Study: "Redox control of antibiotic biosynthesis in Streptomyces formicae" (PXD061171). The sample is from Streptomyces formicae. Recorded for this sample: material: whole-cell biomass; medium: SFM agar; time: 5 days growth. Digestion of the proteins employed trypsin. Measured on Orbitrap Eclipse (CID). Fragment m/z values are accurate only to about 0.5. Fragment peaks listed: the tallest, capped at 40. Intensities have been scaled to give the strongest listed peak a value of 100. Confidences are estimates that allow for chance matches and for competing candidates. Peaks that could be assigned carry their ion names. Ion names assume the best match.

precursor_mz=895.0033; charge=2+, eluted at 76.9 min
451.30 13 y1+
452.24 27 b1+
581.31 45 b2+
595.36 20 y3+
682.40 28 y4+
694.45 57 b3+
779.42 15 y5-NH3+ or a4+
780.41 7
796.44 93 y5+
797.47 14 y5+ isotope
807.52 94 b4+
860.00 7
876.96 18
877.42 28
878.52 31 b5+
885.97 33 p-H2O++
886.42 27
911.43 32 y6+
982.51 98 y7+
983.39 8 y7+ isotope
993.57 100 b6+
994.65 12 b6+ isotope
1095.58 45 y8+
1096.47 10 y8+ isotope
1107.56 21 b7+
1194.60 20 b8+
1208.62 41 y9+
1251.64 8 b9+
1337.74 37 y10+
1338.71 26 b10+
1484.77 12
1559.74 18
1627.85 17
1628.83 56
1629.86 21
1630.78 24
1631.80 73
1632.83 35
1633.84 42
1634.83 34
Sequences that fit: {"[TMTpro]-FELIADNSGSK[TMTpro]": "firm, 99%"}
Mods: a TMTpro tag on the N-terminus and a TMTpro tag on K11
Elemental formula: C67[13C]14H131N15[15N]4O25
Theoretical neutral mass: 1787.9915 Da
Precursor mass error: +0.3 ppm
Matched intensity: 69%
Backbone bonds with an ion: 10 of 10
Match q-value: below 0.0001
Source protein: Uncharacterized protein (KY5_4508, A0A291QDD8)
Residues: 166-176
Species: Streptomyces formicae
Precursor neutral mass: 1787.992 Da
Order not shown by the fragments: none